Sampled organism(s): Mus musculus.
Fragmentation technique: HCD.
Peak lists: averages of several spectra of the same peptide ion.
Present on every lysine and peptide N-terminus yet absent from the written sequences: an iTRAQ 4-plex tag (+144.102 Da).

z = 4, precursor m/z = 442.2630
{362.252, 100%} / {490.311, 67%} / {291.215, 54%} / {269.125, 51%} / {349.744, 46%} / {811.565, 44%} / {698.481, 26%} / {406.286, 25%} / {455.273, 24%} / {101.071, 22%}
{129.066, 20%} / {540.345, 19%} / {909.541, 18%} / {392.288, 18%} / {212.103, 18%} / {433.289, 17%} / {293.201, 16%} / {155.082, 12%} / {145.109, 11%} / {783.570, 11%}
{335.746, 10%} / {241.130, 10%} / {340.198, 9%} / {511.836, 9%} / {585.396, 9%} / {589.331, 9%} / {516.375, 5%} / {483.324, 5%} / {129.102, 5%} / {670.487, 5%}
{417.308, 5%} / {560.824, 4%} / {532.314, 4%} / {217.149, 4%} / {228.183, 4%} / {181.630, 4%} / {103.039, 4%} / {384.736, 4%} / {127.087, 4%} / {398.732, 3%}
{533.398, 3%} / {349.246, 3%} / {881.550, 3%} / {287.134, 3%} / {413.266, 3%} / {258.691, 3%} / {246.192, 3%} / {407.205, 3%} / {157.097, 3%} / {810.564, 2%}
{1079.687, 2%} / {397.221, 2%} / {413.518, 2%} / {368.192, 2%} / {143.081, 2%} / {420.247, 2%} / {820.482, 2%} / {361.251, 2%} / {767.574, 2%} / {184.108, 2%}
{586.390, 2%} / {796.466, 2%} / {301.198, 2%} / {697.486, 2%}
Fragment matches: 291.215 y_1, 362.252 y_2, 181.630 y_2^2, 433.289 y_3, 217.149 y_3^2, 490.311 y_4, 417.308 b_1, 516.375 b_2, 258.691 b_2^2, 398.732 b_4^2, 909.541 b_5, 455.273 b_5^2, 532.314 b_7^2, 560.824 b_8^2, 589.331 b_9^2, 585.396 b_3-H3PO4, 293.201 b_3-H3PO4^2, 698.481 b_4-H3PO4, 349.744 b_4-H3PO4^2, 811.565 b_5-H3PO4, 406.286 b_5-H3PO4^2, 483.324 b_7-H3PO4^2, 511.836 b_8-H3PO4^2, 1079.687 b_9-H3PO4, 540.345 b_9-H3PO4^2, 881.550 a_5, 101.071 internal GA-CO, 127.087 internal PG-CO, 129.066 internal GA, 129.102 internal GV-CO, 143.081 internal AA, 155.082 internal PG, 157.097 internal GV, 212.103 internal PGG, 269.125 internal PGGG, 368.192 internal PGGGV, 145.109 whole tag, 586.390 b_3-H3PO4 M+1
Interpretation: KVS(+79.97)LLPGGGVGAAK (confidence 0.99)
Modified residues: phosphorylation on S3; Calculated mass: 1765.0228 Da; Intensity explained: 86%; Bonds covered: 11 of 13; Stretches of unproven order: S3-L4, P6-G7